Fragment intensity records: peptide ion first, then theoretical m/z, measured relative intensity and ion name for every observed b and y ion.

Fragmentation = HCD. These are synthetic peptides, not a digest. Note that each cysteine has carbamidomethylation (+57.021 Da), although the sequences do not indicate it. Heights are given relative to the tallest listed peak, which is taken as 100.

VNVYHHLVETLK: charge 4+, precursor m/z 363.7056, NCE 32
147.113 100 y1
214.119 25 b2
260.197 27 y2
313.187 4 b3
361.245 21 y3
375.688 6 b6++
420.253 12 y7++
432.230 8 b7++
488.782 15 y8++
490.287 22 y4
570.314 8 y9++
589.356 14 y5
613.309 10 b5
702.440 19 y6
750.368 16 b6
839.499 23 y7
863.452 5 b7

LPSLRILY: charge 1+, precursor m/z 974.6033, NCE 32
211.144 9 b2
298.176 20 b3
411.260 8 b4
564.350 14 y4
567.361 100 b5
677.434 14 y5
680.445 29 b6
764.466 20 y6
793.529 62 b7
861.519 18 y7

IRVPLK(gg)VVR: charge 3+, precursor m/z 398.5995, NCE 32
175.119 32 y1
185.134 2 b3++
187.132 1 y3++
233.660 5 b4++
270.192 20 b2
274.187 39 y2
308.200 2 y4++
369.261 69 b3
373.256 100 y3
411.271 2 b6++
413.269 6 y6++
466.314 3 b4
579.398 30 b5
615.394 33 y4
728.478 6 y5
821.536 3 b6
825.531 1 y6

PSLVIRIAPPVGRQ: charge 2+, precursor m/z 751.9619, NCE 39
147.076 100 y1
185.092 54 b2
298.176 87 b3
303.178 4 y2
360.199 7 y3
390.261 4 b7++
397.245 46 b4
425.779 24 b8++
459.267 3 y4
474.305 23 b9++
510.329 10 b5
522.832 6 b10++
553.843 4 y10++
556.320 10 y5
603.378 3 y11++
653.373 59 y6
659.919 4 y12++
666.430 28 b6
678.927 37 b13++
703.436 1 y13++
724.410 39 y7
779.514 10 b7
837.494 37 y8
850.551 46 b8
947.604 4 b9
1143.725 8 b11
1200.746 11 b12